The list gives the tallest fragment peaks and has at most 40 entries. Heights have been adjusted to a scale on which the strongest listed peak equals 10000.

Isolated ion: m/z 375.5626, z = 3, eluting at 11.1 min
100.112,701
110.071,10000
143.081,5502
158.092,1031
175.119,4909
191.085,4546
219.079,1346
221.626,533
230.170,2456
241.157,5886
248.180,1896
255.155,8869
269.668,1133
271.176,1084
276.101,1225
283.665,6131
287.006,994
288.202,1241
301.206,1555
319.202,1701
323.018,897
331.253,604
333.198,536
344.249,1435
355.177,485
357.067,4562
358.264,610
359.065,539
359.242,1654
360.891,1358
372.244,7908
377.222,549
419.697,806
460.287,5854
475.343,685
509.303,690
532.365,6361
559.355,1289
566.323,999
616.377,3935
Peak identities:
110.071,immonium H
255.155,b3 2+
372.244,b2
283.665,b4 2+
460.287,y4
175.119,y1
616.377,y6
230.170,tag ion
359.242,y3
301.206,b1
344.249,a2
559.355,y5
288.202,y2
271.176,y2-NH3
158.092,y1-NH3
566.323,b4
509.303,b3
377.222,y7 2+
333.198,b5 2+
Interpretation: (+229.16)-AAHGVTAIR
Confidence: secure, 99%
Formula: C46[13C]4H86N15[15N]O13; Precursor error: -0.5 ppm; Share of listed intensity explained: 59%; Bond coverage: 8 of 8; Protein: UDP-N-acetylglucosamine 1-carboxyvinyltransferase (murA, A0ABX6NIE7); Protein positions: 384-392; Neutral mass: 1123.666 Da; Peptide ends: one end was not made by the enzyme

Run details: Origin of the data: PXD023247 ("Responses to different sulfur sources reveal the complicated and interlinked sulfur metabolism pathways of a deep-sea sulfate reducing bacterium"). The specimen is from Oceanidesulfovibrio marinus. Peptides were generated by digestion with trypsin. Data were collected with HCD fragmentation on Q Exactive Plus.